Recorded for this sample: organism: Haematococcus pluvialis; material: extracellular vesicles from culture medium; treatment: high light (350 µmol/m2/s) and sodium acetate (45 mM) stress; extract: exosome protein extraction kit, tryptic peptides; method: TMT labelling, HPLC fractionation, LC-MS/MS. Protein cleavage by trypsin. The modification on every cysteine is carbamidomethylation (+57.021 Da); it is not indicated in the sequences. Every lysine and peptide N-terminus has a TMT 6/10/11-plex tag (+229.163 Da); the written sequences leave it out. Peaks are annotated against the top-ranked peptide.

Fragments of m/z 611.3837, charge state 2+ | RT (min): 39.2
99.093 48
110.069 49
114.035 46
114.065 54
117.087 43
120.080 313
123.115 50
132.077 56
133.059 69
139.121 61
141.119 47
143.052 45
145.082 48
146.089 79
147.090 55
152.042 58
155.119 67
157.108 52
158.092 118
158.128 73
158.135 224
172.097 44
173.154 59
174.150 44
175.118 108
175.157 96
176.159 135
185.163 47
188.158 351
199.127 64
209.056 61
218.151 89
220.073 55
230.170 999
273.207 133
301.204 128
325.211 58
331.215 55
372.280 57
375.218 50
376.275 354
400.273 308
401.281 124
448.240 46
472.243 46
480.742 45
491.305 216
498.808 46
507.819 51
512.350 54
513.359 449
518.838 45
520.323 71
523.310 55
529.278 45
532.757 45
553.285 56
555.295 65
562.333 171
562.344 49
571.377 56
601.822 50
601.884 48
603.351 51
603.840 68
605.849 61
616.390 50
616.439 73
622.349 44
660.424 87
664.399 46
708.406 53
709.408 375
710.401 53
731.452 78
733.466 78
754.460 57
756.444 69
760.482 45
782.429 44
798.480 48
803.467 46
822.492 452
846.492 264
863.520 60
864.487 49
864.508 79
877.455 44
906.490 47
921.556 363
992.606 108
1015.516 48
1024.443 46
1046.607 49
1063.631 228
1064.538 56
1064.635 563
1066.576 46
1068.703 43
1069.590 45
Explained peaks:
  376.275 y1+
  491.305 y2+
  562.344 y3+
  709.408 y4+
  822.492 y5+
  921.556 y6+
  301.204 b1+
  400.273 b2+
  513.359 b3+
  660.424 b4+
  731.452 b5+
  846.492 b6+
  372.280 a2+
  120.080 imm(F)
  230.170 cleaved tag
Possible sequences:
#1 AVLFADK, secure, 99%
PTMs: only the fixed ones
Chemical formula: C52[13C]8H98N10[15N]2O14
Theoretical neutral mass: 1220.7535 Da
Precursor error: -0.5 ppm
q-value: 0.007
Protein match: eIF3 p110 (HaLaN_05563, A0A699YJJ8)
Position in protein: 548-554
Precursor neutral mass: 1220.753 Da
Peptide ends: one end was not made by the enzyme
Stretches of unproven order: none